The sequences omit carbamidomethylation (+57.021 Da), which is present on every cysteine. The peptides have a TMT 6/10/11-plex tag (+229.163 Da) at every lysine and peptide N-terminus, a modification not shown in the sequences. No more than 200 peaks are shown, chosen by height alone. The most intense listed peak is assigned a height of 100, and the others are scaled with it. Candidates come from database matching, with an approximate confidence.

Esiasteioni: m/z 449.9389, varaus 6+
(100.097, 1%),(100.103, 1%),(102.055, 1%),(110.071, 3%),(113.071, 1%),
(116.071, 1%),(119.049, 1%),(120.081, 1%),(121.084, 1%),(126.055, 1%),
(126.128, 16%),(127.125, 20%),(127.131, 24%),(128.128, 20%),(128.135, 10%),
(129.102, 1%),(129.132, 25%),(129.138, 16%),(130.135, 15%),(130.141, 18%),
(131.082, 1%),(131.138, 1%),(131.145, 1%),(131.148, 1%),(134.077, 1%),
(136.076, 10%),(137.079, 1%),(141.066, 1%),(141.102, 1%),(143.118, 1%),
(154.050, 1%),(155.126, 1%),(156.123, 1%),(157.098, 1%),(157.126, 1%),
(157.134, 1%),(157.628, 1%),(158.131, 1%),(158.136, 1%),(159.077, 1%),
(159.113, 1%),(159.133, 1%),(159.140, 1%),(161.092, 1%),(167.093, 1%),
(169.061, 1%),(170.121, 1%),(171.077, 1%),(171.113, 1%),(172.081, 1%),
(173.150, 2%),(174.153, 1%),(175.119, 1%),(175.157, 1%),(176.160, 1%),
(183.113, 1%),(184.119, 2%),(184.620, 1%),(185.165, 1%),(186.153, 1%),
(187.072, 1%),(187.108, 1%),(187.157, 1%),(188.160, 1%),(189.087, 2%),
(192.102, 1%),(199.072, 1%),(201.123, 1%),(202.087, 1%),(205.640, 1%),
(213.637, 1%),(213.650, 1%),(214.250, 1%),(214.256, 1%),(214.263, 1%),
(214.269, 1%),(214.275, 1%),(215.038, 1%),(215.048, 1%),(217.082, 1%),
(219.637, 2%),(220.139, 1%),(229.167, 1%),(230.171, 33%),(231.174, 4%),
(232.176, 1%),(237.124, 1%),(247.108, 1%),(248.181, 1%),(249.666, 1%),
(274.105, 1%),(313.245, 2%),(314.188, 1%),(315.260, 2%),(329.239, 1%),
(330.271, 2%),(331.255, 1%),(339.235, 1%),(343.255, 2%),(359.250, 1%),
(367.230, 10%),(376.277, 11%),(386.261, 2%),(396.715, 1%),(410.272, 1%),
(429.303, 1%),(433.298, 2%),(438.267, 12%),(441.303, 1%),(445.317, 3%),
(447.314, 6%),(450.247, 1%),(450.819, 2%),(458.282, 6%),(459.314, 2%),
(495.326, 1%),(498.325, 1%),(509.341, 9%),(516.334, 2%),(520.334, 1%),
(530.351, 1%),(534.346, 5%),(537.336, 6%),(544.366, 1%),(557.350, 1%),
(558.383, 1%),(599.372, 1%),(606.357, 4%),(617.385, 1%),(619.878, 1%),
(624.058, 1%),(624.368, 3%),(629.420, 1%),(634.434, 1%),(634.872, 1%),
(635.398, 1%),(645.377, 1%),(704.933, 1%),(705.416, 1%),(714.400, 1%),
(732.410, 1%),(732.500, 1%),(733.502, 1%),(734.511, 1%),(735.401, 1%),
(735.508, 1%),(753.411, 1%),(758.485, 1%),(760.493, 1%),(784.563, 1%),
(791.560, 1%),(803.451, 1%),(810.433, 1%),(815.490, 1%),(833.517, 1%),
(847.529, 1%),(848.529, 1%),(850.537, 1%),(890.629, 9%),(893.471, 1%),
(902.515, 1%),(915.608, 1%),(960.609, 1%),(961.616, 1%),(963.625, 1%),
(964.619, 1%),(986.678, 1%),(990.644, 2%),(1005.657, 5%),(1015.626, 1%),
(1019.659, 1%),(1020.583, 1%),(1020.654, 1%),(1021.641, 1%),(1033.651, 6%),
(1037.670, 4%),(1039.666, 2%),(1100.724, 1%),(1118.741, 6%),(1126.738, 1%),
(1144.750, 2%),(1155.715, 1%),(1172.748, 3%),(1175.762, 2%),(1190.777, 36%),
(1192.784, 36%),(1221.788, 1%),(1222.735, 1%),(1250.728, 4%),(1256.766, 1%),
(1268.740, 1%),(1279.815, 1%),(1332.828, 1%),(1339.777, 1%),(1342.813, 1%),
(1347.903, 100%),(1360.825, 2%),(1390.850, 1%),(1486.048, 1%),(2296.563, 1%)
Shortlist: {"HAVSEGTKAVTKYTSAK": 0.99}
PTMs: only the fixed ones
Monoisotopic mass: 2693.5887 Da
Matched intensity: 51%
Bonds covered: 14 of 16
Observed mass: 2693.590 Da
Fragment annotation: 102.055 (immonium E); 110.071 (immonium H); 126.128 (tag reporter); 127.125 (tag reporter); 127.131 (tag reporter); 128.128 (tag reporter); 128.135 (tag reporter); 129.132 (tag reporter); 129.138 (tag reporter); 130.135 (tag reporter); 130.141 (tag reporter); 131.138 (tag reporter); 131.145 (tag reporter); 131.148 (tag reporter); 136.076 (immonium Y); 137.079 (immonium Y M+1); 184.119 (b(1)^2); 184.620 (b(1)^2 M+1); 219.637 (b(2)^2); 220.139 (b(2)^2 M+1); 230.171 (intact tag); 231.174 (intact tag M+1); 232.176 (intact tag M+2); 274.105 (int SEG); 339.235 (a(1)); 359.250 (y(1)-NH3); 367.230 (b(1)); 376.277 (y(1)); 396.715 (b(6)-H2O^2); 410.272 (a(2)); 429.303 (y(2)-H2O); 438.267 (b(2)); 447.314 (y(2)); 509.341 (a(3)); 516.334 (y(3)-H2O); 530.351 (int TKA); 534.346 (y(3)); 537.336 (b(3)); 558.383 (int VTK); 606.357 (b(4)-H2O); 617.385 (y(4)-H2O); 619.878 (y(7)-H2O^2); 624.368 (b(4)); 629.420 (int TKAV); 634.872 (b(8)^2); 635.398 (y(4)); 645.377 (int EGTK); 704.933 (y(9)-H2O^2); 735.401 (b(5)-H2O); 753.411 (b(5)); 810.433 (b(6)); 893.471 (b(7)-H2O); 1155.715 (y(6)); 1250.728 (b(8)-H2O); 1256.766 (y(7)); 1268.740 (b(8)); 1339.777 (b(9))

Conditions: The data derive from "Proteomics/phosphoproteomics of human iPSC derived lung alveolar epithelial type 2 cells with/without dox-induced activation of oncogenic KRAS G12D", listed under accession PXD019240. The sample material stems from Homo sapiens. The sample: strain: iPSC line with NKX2-1 GFP and SFTPC tdTomato reporters; material: iPSC-derived alveolar epithelial type 2 cells; genotype: doxycycline-inducible KRAS G12D in AAVS1; extract: whole proteome; tmt mix: doxycycline vs vehicle. Enzyme: trypsin. Note that the instrument was Q Exactive HF-X. Note that fragments of known charge are reported as if singly charged.